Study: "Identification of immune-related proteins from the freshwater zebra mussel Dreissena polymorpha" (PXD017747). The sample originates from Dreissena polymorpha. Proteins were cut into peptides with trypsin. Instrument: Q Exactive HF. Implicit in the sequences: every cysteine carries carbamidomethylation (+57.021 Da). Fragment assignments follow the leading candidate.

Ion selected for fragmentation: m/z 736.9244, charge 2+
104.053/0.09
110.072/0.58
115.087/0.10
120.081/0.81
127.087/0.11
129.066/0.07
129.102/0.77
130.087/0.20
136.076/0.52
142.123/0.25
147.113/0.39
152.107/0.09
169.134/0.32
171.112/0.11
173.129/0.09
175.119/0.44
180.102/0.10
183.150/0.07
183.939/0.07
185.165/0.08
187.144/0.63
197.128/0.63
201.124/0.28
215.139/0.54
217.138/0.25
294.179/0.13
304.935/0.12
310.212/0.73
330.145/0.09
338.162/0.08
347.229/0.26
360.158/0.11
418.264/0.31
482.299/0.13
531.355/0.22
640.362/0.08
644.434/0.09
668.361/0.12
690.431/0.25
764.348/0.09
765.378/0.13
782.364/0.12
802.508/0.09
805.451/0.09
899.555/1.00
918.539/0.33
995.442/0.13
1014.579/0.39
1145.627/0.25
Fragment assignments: 147.11 [y(1) +K], 347.23 [y(3) +SL], 418.26 [y(4) +A], 531.36 [y(5) +L], 644.43 [y(6) +L], 802.51 [y(8) +AS], 899.56 [y(9) +P], 1014.58 [y(10) +D], 1145.63 [y(11) +M], 215.14 [b(2) +LT], 129.10 [y(1)-H2O], 130.09 [y(1)-NH3], 197.13 [b(2)-H2O], 310.21 [b(3)-H2O], 187.14 [a(2)], 173.13 [internal SL-CO], 201.12 [internal SL], 360.16 [internal LMD], 482.30 [internal PASLL], 104.05 [imm. M]
Likeliest peptide: LTLMDPASLLASLK (99%)
Mods: none
Chemical formula: C66H117N15O20S
Calculated mass: 1471.8320 Da
Precursor error: +1.5 ppm
Explained intensity: 55%
Cleavages seen: 10 of 13
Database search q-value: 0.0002
Taxon: Dreissena polymorpha
Neutral mass: 1471.834 Da
Order not shown by the fragments: L1-T2, A7-S8, S12-L13